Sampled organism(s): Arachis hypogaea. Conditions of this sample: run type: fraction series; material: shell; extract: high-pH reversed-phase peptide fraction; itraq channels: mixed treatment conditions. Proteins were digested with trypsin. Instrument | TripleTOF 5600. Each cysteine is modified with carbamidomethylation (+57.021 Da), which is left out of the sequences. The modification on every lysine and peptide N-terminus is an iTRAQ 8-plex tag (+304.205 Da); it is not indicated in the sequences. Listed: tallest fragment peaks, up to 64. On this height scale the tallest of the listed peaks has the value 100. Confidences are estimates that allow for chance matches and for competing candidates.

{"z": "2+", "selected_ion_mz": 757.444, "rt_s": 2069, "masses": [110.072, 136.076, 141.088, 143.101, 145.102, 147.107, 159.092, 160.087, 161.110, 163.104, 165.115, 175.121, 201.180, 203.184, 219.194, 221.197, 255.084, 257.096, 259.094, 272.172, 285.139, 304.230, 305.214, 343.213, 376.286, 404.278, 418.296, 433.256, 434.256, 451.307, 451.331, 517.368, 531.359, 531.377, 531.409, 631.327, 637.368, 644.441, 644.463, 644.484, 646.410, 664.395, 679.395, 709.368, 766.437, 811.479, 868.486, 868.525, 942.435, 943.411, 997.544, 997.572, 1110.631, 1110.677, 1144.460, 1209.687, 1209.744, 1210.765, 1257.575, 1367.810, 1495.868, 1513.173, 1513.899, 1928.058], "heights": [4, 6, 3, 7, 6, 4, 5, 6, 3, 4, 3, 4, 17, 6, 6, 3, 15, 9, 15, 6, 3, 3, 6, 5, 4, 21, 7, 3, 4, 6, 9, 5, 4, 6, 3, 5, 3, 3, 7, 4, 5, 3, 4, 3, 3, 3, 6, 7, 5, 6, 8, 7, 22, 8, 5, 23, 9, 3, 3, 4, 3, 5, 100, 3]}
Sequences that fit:
- VLEGLNQLAPR: 99%
Calculated mass: 1512.8931 Da
Order not fixed by the main ion series: L5-L8
Ions assigned: 175.121 -> y1; 272.172 -> y2; 305.214 -> whole tag; 343.213 -> y3; 376.286 -> a1; 404.278 -> b1; 517.368 -> b2; 646.410 -> b3; 811.479 -> y7; 997.544 -> y9; 1110.631 -> y10; 1513.899 -> parent